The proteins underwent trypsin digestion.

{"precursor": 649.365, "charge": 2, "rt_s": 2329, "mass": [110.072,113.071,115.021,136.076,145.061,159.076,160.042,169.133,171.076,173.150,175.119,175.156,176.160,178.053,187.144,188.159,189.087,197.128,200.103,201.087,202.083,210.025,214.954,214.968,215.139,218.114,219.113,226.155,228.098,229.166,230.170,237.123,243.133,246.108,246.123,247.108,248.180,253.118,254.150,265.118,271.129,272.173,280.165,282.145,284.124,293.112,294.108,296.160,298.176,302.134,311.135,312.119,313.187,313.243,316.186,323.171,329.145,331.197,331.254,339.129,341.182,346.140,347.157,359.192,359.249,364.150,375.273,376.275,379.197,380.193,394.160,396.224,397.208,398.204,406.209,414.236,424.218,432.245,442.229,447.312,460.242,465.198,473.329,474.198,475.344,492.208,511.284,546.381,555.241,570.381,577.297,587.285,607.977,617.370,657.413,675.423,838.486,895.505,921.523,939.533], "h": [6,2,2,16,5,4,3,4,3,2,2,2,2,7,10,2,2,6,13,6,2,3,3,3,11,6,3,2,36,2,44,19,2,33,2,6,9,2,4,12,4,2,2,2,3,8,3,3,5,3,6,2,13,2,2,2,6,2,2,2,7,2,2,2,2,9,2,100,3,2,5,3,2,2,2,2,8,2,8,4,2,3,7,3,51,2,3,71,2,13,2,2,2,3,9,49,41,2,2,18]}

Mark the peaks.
[(376.275, "y1"), (475.344, "y2"), (546.381, "y3"), (675.423, "y4"), (838.486, "y5"), (939.533, "y6"), (145.061, "b2"), (246.108, "b3"), (359.192, "b4"), (460.242, "b5"), (359.249, "y1-NH3"), (657.413, "y4-H2O"), (921.523, "y6-H2O"), (228.098, "b3-H2O"), (341.182, "b4-H2O"), (442.229, "b5-H2O"), (218.114, "a3"), (331.197, "a4"), (432.245, "a5"), (159.076, "int. GT"), (187.144, "int. TL-CO"), (197.128, "int. TL-H2O"), (201.087, "int. EA"), (215.139, "int. TL"), (237.123, "int. TY-CO"), (247.108, "int. TY-H2O"), (265.118, "int. TY"), (293.112, "int. YE"), (298.176, "int. TLT-H2O"), (316.186, "int. TLT"), (346.140, "int. YEA-H2O"), (364.150, "int. YEA"), (394.160, "int. TYE"), (465.198, "int. TYEA"), (136.076, "Imm-Y"), (230.170, "whole tag")]

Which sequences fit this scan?
- SGTLTYEAVK[+229.1629] [99%]

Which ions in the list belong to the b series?
b2, b3, b4 and b5.